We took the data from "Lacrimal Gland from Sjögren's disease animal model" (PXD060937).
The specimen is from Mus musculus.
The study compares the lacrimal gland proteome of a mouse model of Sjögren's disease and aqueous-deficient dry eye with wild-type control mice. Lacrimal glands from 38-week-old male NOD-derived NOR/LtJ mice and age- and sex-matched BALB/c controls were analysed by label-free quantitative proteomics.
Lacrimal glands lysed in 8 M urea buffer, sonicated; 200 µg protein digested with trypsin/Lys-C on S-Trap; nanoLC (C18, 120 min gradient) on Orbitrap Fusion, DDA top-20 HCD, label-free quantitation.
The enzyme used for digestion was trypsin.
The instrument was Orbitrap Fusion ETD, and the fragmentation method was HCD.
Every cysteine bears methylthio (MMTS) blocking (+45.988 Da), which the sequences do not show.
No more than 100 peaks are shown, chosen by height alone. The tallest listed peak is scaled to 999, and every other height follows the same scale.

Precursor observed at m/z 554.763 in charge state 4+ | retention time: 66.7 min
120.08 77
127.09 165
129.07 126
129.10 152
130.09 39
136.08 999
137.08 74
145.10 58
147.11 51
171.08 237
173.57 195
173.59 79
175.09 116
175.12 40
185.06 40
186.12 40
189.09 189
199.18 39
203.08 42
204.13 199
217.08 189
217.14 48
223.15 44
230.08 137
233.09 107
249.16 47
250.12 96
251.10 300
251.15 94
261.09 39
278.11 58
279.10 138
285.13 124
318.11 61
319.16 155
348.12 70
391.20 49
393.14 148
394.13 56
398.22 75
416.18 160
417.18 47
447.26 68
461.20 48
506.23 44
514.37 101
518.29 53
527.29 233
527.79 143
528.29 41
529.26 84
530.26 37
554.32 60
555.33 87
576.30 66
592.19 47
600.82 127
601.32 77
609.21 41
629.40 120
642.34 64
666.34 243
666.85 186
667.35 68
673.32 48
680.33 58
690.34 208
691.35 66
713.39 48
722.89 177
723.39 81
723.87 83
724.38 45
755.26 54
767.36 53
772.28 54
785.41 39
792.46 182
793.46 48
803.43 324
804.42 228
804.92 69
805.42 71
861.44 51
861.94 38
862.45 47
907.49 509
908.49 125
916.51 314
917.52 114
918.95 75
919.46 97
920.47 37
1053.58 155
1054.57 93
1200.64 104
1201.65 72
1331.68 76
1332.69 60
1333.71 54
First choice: TDYDNYIMFHLINEKDGK
Assignment confidence: very high
Modified residues: none
Molecular formula: C99H146N24O32S
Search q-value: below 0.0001
Protein match: Major urinary protein 4 (Mup4, P11590)
Neutral mass: 2215.023 Da
Order not shown by the fragments: T1-D2
Fragment ions: Y immonium = 136.08 | y_7 = 803.43 | y_8 = 916.51 | internal-DY-CO = 251.10 | y_11^2 = 666.34 | y_9^2 = 527.29 | y_7 M+1 = 804.42 | y_6 = 690.34 | y_2 = 204.13 | a_2 = 189.09 | b_2 = 217.08 | y_11^2 M+1 = 666.85 | y_12^2 = 722.89 | internal-MFH = 416.18 | y_9 = 1053.58 | y_3 = 319.16 | y_1-H2O = 129.10 | internal-YDN = 393.14 | y_9^2 M+1 = 527.79 | internal-DY = 279.10 | internal-DN = 230.08 | y_10^2 = 600.82 | internal-FH = 285.13 | y_8 M+1 = 917.52 | y_10 = 1200.64 | y_15^2 M+1 = 919.46 | internal-NY-CO = 250.12 | internal-HL = 251.15 | internal-IMFH = 529.26 | y_12^2 M+1 = 723.39 | y_10^2 M+1 = 601.32 | F immonium = 120.08 | y_11 = 1331.68 | y_15^2 = 918.95 | internal-FHL = 398.22 | Y immonium M+1 = 137.08 | y_10 M+1 = 1201.65 | y_4 = 447.26 | y_11^2 M+2 = 667.35 | y_6 M+1 = 691.35 | y_5 = 576.30 | y_11 M+1 = 1332.69 | internal-NY = 278.11 | internal-DYD = 394.13 | b_6 = 772.28 | b_6-NH3 = 755.26 | y_9-H2O^2 = 518.29 | y_1 = 147.11 | y_14^2 = 861.44 | internal-NYI = 391.20 | y_6-NH3 = 673.32 | b_5-NH3 = 592.19 | internal-MFH M+1 = 417.18 | y_14^2 M+2 = 862.45 | internal-DNYI = 506.23 | internal-HL-CO = 223.15 | y_9^2 M+2 = 528.29 | b_5 = 609.21 | y_2-H2O = 186.12 | y_7-H2O = 785.41 | y_1-NH3 = 130.09 | y_14^2 M+1 = 861.94 | internal-IMFH M+1 = 530.26